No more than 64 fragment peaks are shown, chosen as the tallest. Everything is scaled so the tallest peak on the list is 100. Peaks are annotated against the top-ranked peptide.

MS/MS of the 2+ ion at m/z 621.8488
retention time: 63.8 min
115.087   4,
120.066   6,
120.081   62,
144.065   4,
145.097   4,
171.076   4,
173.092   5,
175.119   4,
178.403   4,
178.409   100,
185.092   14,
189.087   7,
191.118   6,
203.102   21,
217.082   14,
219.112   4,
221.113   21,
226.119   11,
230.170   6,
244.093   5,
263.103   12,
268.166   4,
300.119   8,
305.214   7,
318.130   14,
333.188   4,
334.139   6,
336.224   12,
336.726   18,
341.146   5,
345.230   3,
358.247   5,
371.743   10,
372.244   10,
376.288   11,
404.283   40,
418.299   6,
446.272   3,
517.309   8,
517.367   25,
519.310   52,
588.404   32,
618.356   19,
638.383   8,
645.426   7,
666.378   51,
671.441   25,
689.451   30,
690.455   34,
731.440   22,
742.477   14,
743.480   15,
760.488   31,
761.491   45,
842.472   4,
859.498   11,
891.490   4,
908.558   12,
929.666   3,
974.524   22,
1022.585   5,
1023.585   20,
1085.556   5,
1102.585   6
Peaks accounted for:
mz,ion
120.066,y1 +T
221.113,y2 +T
404.283,b1 +(+304.21)-V
517.367,b2 +L
588.404,b3 +A
689.451,b4 +T
760.488,b5 +A
1022.585,b7 +FD
203.102,y2-18
318.130,y3-18
671.441,b4-18
742.477,b5-18
376.288,a1
334.139,AFD internal
120.081,imm. F
305.214,intact tag
Interpretation: (+304.21)-VLATAFDTT
Estimated probability: 0.99
Lower-ranked matches: none found
PTMs: a TMTpro tag on the N-terminus
Chemical formula: C50[13C]7H92N10[15N]2O18
Calculated mass: 1241.6828 Da
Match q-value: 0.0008
Taxon: Homo sapiens
Observed mass: 1241.683 Da
Specificity: one end was not made by the enzyme
Order taken from the database: F6-D7

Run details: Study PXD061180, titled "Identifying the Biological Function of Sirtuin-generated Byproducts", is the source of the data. The biological source of the sample is Homo sapiens. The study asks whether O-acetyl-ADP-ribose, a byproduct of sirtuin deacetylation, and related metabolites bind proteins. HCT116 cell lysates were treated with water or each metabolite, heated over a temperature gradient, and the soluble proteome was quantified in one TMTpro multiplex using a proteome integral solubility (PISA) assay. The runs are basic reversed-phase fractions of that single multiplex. Conditions of this sample: strain: HCT116; material: cell lysate; extract: soluble fraction after 48-58 °C heat gradient; multiplexed treatments: water control, O-acetyl-ADP-ribose, ADP-ribose, nicotinamide, NAD, AMP (1 mM each). The digestion used trypsin. Mass spectrometer Orbitrap Fusion Lumos, fragmentation HCD.